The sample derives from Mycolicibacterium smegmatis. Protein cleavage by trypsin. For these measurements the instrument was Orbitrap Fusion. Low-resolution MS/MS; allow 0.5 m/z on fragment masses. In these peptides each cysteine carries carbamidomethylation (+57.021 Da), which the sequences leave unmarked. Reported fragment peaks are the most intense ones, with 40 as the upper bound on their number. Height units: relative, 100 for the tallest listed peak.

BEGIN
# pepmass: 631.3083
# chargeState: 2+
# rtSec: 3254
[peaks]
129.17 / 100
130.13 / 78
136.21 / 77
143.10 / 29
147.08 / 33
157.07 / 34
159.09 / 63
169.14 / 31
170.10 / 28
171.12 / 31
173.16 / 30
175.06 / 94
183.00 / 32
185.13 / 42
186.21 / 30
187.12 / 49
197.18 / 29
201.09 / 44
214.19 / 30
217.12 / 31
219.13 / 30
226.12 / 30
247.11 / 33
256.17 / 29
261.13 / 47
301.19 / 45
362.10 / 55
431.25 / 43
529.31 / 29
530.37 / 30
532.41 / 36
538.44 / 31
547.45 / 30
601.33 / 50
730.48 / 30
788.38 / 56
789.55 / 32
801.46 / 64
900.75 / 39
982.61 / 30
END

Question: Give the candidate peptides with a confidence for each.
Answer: MDDVAEAVGLNK (almost certain)

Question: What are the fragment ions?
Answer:
* 129.17 = y1-H2O
* 147.08 = y1
* 219.13 = a2
* 247.11 = b2
* 261.13 = y2
* 301.19 = y6++
* 362.10 = b3
* 431.25 = y4
* 530.37 = y5
* 601.33 = y6
* 730.48 = y7
* 801.46 = y8

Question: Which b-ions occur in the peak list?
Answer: b2 and b3.

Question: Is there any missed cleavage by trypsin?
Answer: None were missed.